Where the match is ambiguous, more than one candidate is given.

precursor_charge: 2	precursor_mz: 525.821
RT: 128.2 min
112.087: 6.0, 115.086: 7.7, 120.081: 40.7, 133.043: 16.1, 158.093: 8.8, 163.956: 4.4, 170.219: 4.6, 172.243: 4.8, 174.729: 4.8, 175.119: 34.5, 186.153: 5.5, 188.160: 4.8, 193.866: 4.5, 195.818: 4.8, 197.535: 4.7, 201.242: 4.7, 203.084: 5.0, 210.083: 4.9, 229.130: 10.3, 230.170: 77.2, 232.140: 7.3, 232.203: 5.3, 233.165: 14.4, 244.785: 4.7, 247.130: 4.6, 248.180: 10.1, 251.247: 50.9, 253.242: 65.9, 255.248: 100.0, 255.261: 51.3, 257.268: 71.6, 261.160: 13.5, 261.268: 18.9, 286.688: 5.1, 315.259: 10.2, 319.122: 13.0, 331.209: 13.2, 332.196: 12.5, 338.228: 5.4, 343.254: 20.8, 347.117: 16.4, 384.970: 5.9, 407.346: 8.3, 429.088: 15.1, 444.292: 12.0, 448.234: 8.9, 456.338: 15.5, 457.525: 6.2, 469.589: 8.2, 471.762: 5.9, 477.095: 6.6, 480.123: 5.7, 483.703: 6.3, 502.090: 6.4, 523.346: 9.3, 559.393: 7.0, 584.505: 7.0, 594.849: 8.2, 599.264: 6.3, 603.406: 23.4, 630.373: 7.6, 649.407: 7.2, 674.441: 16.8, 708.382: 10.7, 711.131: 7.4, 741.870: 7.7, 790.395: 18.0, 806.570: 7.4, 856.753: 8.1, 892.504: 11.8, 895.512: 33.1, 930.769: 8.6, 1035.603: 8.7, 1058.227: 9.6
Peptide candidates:
- [+229.1629]-ILFAMAR 45%
- [+229.1629]-IIFAMAR 45%
Measured neutral mass: 1049.627 Da
What each peak is (top candidate): y1 at 175.119, y4 at 448.234, y6 at 708.382, b1 at 343.254, b2 at 456.338, b3 at 603.406, b4 at 674.441, y1-NH3 at 158.093, y2-NH3 at 229.130, a1 at 315.259, imm(R-NH3) at 112.087, imm(F) at 120.081, cleaved tag at 230.170

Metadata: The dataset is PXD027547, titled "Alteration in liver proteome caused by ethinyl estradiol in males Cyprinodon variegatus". Organism of origin: Cyprinodon variegatus. Sample conditions: run type: fraction series; material: liver; sex: male; TMT mix: 5 ethinyl estradiol 100 ng/L pools and 5 solvent control (DMSO) pools; time: 7 days exposure. The enzyme used for digestion was trypsin. Analysis was carried out on LTQ Orbitrap Elite.